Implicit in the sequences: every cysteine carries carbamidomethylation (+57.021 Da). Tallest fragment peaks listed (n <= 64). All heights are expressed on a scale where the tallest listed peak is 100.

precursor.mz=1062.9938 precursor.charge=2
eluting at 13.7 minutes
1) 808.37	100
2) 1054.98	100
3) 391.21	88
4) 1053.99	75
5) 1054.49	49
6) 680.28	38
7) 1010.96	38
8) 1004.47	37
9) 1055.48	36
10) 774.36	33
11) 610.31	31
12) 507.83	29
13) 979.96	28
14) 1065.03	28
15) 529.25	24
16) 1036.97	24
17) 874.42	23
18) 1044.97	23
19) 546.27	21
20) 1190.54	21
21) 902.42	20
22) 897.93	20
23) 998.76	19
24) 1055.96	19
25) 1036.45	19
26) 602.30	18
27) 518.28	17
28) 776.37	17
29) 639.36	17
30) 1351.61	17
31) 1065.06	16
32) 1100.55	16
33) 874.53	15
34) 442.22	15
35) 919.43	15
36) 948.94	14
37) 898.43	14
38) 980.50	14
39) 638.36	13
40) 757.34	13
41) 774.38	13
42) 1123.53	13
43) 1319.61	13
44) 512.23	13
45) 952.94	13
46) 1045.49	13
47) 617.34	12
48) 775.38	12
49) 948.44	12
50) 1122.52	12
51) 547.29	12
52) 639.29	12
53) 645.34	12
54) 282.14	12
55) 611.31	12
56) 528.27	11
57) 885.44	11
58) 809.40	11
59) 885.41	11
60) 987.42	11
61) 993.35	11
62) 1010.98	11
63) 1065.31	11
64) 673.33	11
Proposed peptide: QTTQSVEGATGSAVKSDSPSTS
Estimated confidence: almost certain
Modifications: none
Error: -4.1 ppm
Share of listed intensity explained: 51%
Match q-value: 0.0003
From protein: Ubiquitin-associated protein 2-like (UBAP2L, Q14157)
Residues: 630-651
Taxon: Homo sapiens
Observed mass: 2123.973 Da
Specificity: one end was not made by the enzyme
Annotation: 808.37 = y8; 1054.98 = precursor-NH3^2; 391.21 = y4; 1053.99 = precursor-H2O^2; 680.28 = y7; 1010.96 = b21^2; 774.36 = b7; 529.25 = b5-NH3; 874.42 = a9; 546.27 = b5; 1190.54 = a13; 902.42 = b9; 897.93 = y19^2; 518.28 = a5; 1351.61 = y15; 442.22 = b4-NH3; 757.34 = b7-NH3; 617.34 = a6; 948.44 = y20^2; 1122.52 = y12; 645.34 = b6; 528.27 = b5-H2O; 885.44 = b9-NH3; 809.40 = y8 isotope

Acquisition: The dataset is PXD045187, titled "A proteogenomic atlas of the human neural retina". Source organism: Homo sapiens. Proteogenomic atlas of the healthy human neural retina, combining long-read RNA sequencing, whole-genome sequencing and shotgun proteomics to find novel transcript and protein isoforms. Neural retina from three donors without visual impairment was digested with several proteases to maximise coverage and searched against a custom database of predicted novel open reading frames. Digestion enzyme: chymotrypsin. Recorded on timsTOF Pro 2. Expect fragment mass errors of up to 0.5 m/z.